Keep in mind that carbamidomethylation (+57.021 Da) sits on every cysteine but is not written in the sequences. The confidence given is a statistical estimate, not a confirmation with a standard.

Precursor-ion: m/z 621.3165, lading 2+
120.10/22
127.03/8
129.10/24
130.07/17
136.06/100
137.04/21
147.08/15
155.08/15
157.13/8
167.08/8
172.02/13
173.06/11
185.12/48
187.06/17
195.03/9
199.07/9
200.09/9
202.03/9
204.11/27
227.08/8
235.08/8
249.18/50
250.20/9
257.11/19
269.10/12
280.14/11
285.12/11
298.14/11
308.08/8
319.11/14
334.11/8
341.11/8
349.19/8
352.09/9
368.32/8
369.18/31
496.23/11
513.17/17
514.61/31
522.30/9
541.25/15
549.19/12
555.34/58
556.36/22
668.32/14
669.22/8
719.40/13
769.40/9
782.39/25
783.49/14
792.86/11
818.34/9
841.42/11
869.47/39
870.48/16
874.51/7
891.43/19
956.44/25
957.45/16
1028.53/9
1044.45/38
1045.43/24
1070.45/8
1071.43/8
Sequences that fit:
1. GNNSSNIWALR(+10) | 0.99
Calculated mass: 1240.6188 Da
Precursor mass error: -0.3 ppm
Intensity explained: 34%
Source protein: Beta-adducin (ADD2, P35612)
Taxon: Homo sapiens
Order not shown by the fragments: G1-N2
What each peak is: 185.12: y1; 298.14: y2; 369.18: y3; 555.34: y4; 668.32: y5; 782.39: y6; 869.47: y7; 956.44: y8; 1070.45: y9; 172.02: b2; 167.08: y1-H2O; 280.14: y2-H2O; 155.08: b2-NH3; 269.10: b3-NH3; 556.36: y4 iso1; 783.49: y6 iso1; 870.48: y7 iso1; 957.45: y8 iso1

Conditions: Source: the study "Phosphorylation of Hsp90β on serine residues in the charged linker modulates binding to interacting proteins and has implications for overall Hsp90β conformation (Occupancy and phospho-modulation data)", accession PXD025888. The biological material was derived from Homo sapiens. Note that the instrument was Orbitrap Fusion. Fragment m/z values are accurate only to about 0.5.